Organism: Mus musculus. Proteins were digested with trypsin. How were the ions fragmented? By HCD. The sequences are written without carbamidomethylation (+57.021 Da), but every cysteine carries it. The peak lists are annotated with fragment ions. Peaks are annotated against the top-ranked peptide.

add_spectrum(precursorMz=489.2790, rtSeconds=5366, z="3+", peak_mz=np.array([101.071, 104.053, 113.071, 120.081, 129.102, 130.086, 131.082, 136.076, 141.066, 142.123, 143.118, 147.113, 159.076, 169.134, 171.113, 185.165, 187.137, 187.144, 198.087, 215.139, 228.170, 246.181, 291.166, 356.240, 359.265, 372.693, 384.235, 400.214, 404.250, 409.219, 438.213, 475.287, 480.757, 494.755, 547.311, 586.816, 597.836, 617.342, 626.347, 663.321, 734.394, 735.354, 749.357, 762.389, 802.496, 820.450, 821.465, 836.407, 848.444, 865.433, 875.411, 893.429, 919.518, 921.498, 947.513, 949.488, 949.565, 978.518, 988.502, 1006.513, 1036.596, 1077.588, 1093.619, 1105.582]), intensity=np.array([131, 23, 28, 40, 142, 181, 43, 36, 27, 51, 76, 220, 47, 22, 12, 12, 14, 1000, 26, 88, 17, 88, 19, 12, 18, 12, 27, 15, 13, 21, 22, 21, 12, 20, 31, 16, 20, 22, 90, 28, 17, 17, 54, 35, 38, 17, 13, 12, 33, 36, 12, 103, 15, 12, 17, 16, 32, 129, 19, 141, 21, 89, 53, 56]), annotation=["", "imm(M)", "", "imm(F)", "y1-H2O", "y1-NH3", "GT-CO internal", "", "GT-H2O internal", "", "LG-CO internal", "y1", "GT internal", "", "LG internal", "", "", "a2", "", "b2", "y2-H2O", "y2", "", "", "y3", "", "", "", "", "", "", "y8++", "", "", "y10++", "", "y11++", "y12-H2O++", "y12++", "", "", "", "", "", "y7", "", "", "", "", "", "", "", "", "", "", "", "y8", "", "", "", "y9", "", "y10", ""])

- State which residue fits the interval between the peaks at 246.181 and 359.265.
  Delta = 113.084; match: leucine or isoleucine (L/I) (residue mass 113.084).

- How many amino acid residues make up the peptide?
  14 amino acid residues.

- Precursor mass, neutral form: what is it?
  1464.815 Da, obtained as 3 × (m/z − 1.00728).

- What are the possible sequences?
  TLGTGSFGRVMLVK
Assignment confidence: 99%
Also possible: none found
Another precursor seems to contribute: RNLYSDLQALGSK, 3+, precursor 488.93. Ions: y3 291.166, b3 384.235, y4 404.250, b6 749.357